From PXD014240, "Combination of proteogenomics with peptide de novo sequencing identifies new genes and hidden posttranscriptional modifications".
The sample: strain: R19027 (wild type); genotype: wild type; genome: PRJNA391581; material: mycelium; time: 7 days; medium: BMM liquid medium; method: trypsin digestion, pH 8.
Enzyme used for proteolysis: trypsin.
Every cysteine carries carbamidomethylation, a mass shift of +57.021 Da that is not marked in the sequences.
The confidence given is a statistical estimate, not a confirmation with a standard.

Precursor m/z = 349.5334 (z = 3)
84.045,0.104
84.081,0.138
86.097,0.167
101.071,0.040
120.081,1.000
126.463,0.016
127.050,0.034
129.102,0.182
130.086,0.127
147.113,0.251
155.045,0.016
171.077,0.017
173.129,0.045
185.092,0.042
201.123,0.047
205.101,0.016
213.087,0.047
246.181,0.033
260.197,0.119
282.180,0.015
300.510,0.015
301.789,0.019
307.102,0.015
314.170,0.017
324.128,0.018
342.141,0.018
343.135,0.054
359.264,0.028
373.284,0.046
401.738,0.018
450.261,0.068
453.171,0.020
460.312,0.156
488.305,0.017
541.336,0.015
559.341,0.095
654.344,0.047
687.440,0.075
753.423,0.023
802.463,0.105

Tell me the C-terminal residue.
Residue: lysine (K).

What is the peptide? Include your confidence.
FPDKAELVK
Posterior probability: 0.99

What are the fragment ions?
120.081  immonium F
147.113  y1
129.102  y1-H2O
86.097  immonium L/I
84.081  immonium K-NH3
130.086  y1-NH3
802.463  y7
84.045  immonium E-H2O
559.341  y5
687.440  y6
450.261  y8++
213.087  PD internal
654.344  PDKAEL internal
185.092  PD-CO internal
246.181  y2
359.264  y3
342.141  b3-H2O
401.738  y7++
314.170  AEL internal
488.305  y4
300.510  y8+++
541.336  y5-H2O